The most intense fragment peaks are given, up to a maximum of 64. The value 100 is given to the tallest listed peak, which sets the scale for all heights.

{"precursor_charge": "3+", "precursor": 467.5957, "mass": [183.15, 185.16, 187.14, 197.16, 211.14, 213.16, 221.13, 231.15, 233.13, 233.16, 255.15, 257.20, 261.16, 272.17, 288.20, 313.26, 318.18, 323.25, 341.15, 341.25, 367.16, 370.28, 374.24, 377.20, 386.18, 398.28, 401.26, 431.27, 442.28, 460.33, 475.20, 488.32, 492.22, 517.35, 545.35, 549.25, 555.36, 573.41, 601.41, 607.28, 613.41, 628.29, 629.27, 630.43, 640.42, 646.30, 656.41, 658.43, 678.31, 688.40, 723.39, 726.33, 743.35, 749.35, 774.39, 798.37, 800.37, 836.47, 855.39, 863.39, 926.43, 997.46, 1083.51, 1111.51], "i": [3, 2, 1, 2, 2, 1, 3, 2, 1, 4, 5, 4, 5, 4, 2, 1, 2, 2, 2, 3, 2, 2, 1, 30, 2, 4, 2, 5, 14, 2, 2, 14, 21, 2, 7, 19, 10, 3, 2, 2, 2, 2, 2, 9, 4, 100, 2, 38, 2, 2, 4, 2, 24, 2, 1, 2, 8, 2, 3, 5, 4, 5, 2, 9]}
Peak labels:
- y3, 377.20
- y4, 492.22
- y5, 549.25
- y6, 646.30
- y7, 743.35
- y8, 800.37
- b3, 341.25
- b4, 488.32
- b5, 601.41
- b6, 658.43
- y4-NH3, 475.20
- y6-NH3, 629.27
- b2-NH3, 211.14
- b3-H2O, 323.25
- b6-H2O, 640.42
- a3, 313.26
- a4, 460.33
- a5, 573.41
- a6, 630.43
- int(VI-CO), 185.16
- int(VI), 213.16
- int(IF-CO), 233.16
- int(IF), 261.16
- int(FIG), 318.18
- int(PGN[Deamidated]A), 341.15
- int(PPGN[Deamidated]), 367.16
- int(IFI), 374.24
- int(IFIG), 431.27
Proposed sequence: KVIFIGPPGN[Deamidated]AMR
Match confidence: 99%
Monoisotopic mass: 1399.7646 Da; Share of listed intensity explained: 72%; Bond coverage: 8 of 12; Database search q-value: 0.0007; Protein's organism: Saccharomyces cerevisiae

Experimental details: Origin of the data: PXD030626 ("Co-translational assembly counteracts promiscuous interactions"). The sample under study is from Saccharomyces cerevisiae. Sample details: material: affinity pull-down eluate. Digestion: trypsin. Instrument for these spectra: Orbitrap Fusion Lumos. Fragment m/z values are singly charged equivalents where a charge could be assigned, and as recorded otherwise.